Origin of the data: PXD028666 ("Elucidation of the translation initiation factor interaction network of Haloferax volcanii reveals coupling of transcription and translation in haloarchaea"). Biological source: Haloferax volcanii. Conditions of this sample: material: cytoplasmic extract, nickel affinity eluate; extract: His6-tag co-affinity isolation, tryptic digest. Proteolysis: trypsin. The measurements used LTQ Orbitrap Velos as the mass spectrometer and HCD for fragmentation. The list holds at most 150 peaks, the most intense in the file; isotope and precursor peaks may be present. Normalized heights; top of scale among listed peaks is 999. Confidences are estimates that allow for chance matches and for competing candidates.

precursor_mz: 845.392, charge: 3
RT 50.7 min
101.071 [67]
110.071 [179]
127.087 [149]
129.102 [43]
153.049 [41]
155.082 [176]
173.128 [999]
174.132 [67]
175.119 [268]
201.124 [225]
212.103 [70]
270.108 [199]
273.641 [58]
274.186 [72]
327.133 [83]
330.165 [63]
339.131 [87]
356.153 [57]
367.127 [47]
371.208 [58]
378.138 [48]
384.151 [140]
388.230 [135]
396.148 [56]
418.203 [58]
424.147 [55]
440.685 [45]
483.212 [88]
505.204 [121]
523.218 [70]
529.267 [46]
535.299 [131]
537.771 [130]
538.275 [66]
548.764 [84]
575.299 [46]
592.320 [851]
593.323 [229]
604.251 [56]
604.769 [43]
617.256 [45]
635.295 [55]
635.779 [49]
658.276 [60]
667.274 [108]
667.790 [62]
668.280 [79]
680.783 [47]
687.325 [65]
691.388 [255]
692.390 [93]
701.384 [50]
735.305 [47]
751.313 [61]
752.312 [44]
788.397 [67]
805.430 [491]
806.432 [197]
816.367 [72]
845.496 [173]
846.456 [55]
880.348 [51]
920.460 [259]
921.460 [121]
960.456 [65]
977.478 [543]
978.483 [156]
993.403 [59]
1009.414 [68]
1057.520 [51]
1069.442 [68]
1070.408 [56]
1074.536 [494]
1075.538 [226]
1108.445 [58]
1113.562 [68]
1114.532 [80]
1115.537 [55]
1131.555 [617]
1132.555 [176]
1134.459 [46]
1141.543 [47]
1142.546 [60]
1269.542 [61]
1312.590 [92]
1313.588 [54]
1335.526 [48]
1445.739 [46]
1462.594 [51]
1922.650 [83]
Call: TIEMHHEEVPEAGPGDNVGFNVR, probability 99%
Elemental formula: C108H164N32O37S
Calculated mass: 2533.1656 Da
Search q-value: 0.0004
Organism: Haloferax volcanii
Measured neutral mass: 2533.154 Da
Stretches of unproven order: T1-A12
What each peak is: immonium H at 110.071; internal GP-CO at 127.087; internal GP at 155.082; y(1) at 175.119; internal GPG at 212.103; internal PGD at 270.108; y(2) at 274.186; y(3)-NH3 at 371.208; internal PGDN at 384.151; y(3) at 388.230; y(4) at 535.299; y(10)++ at 537.771; y(10)++ M+1 at 538.275; y(5)-NH3 at 575.299; y(5) at 592.320; y(5) M+1 at 593.323; y(6) at 691.388; y(6) M+1 at 692.390; y(7)-NH3 at 788.397; y(7) at 805.430; y(7) M+1 at 806.432; y(8) at 920.460; y(8) M+1 at 921.460; y(9)-NH3 at 960.456; y(9) at 977.478; y(9) M+1 at 978.483; y(10) at 1074.536; y(10) M+1 at 1075.538; y(11)-NH3 at 1114.532; y(11)-NH3 M+1 at 1115.537; y(11) at 1131.555; y(11) M+1 at 1132.555